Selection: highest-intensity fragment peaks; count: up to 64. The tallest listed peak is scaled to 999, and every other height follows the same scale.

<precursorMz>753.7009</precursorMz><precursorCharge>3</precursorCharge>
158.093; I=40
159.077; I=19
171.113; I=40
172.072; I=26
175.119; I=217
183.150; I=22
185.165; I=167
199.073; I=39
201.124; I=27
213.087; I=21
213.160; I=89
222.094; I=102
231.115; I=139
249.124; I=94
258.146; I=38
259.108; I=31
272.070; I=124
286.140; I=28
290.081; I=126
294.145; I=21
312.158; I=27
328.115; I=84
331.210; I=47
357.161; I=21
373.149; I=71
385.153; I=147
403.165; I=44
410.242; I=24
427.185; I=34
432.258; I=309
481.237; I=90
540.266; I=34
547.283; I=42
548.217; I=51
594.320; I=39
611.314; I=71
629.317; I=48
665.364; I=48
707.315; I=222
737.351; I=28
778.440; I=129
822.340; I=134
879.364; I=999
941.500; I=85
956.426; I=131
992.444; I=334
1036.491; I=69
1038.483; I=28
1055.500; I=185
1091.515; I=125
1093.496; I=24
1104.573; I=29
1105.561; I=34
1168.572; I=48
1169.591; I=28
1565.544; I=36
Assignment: VGSLGSQPDDVLVLGDC[Carbamidomethyl]DTGVR (prob. 0.99)
Formula: C93H155N27O36S; Calculated monoisotopic mass: 2258.0849 Da; Error: -1.8 ppm; Matched intensity: 68%; Backbone bonds with an ion: 12 of 21; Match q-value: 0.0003; From protein: NAD-dependent protein deacetylase (SMACR_01219, A0A8S8ZNY2); Protein positions: 245-266; Species: Sordaria macrospora; Residues whose order the peaks leave open: V1-Q7, P8-D10, G20-V21
Labelled peaks: 879.364 is y8; 992.444 is y9; 432.258 is y4; 707.315 is y6; 175.119 is y1; 1055.500 is b11; 185.165 is VL-CO internal; 822.340 is y7; 956.426 is b10; 1091.515 is y10; 213.160 is VL internal; 328.115 is PDD internal; 611.314 is b7-H2O; 1168.572 is b12; 629.317 is b7; 331.210 is y3; 403.165 is y7-NH3^2; 547.283 is y5; 171.113 is LG internal; 158.093 is y1-NH3; 258.146 is GSL internal; 427.185 is PDDV internal; 540.266 is PDDVL internal; 1038.483 is b11-NH3; 286.140 is LGD internal; 201.124 is SL internal; 213.087 is PD internal; 159.077 is TG internal

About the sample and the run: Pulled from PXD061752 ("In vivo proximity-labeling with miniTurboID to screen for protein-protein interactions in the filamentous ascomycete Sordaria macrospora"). The biological source of the sample is Sordaria macrospora. Sample details: material: mycelium, biotin affinity-enriched proteins; medium: Biomalt maize medium. The protein sample was treated with trypsin for digestion. MS instrument: Q Exactive HF. Fragment peaks have been charge-reduced to 1+ wherever their charge could be determined.